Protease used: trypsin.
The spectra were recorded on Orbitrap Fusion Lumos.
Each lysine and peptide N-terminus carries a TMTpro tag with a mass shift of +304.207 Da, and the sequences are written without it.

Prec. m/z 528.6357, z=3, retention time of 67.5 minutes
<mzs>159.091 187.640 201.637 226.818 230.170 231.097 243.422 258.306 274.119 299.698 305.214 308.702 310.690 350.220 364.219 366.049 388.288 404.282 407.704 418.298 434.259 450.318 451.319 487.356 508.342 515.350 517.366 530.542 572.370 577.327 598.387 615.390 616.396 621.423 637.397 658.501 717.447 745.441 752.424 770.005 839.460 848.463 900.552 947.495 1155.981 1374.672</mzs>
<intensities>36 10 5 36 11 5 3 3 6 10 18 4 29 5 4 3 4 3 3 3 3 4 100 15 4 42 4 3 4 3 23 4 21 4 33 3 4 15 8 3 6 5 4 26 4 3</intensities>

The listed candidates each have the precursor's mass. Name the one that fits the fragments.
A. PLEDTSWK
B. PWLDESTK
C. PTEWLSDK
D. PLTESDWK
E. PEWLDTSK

PLTESDWK, choice D. Count the b and y ions that match: 4 for A, 1 for B, 1 for C, 8 for D and 2 for E.

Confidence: almost certain, 99%
Peak labels: [(159.091, "imm(W)"), (231.097, "int. TE"), (305.214, "cleaved tag"), (310.690, "y_2-NH3 2+"), (451.319, "y_1"), (487.356, "a_2"), (515.350, "b_2"), (598.387, "b_3-H2O"), (616.396, "b_3"), (637.397, "y_2"), (717.447, "a_4"), (745.441, "b_4"), (752.424, "y_3"), (839.460, "y_4"), (947.495, "b_6")]